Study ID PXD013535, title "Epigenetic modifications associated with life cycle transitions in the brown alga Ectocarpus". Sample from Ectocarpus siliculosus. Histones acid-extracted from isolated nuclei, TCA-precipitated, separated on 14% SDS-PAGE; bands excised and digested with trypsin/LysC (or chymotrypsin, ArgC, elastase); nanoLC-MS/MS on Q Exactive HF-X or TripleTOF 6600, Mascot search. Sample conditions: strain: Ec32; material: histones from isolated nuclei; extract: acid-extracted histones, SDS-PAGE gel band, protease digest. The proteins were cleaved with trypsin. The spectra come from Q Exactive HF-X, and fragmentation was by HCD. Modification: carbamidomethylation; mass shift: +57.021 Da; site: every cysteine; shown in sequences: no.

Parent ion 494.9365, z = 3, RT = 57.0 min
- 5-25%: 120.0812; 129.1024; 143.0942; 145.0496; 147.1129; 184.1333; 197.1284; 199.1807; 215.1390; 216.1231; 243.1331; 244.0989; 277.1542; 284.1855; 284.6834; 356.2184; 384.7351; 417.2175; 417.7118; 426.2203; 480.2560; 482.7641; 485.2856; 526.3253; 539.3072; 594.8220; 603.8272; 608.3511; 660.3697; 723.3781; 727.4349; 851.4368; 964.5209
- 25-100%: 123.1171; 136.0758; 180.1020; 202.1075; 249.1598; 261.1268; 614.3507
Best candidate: YLEIIQDKTFGR - 99%
Mods: none
Formula: C68H107N17O20
Calculated monoisotopic mass: 1481.7878 Da
Precursor mass error: -0.1 ppm
Share of listed intensity explained: 59%
Cleavages seen: 8 of 11
From protein: Uncharacterized protein (Esi_0228_0033, D7FS72)
Location: 80-91
Species: Ectocarpus siliculosus
Measured neutral mass: 1481.788 Da
Residues the ladder does not order: T9-R12
Interpreted peaks: y_4 at 480.2560, y_5 at 608.3511, y_6 at 723.3781, y_7 at 851.4368, y_7++ at 426.2203, y_8 at 964.5209, y_8++ at 482.7641, y_9++ at 539.3072, y_10++ at 603.8272, y_11++ at 660.3697, b_2 at 277.1542, y_7-H2O++ at 417.2175, y_7-NH3++ at 417.7118, y_10-H2O++ at 594.8220, b_5-H2O at 614.3507, a_2 at 249.1598, int. LE-CO at 215.1390, int. LE at 243.1331, int. LEI at 356.2184, imm(F) at 120.0812, imm(Y) at 136.0758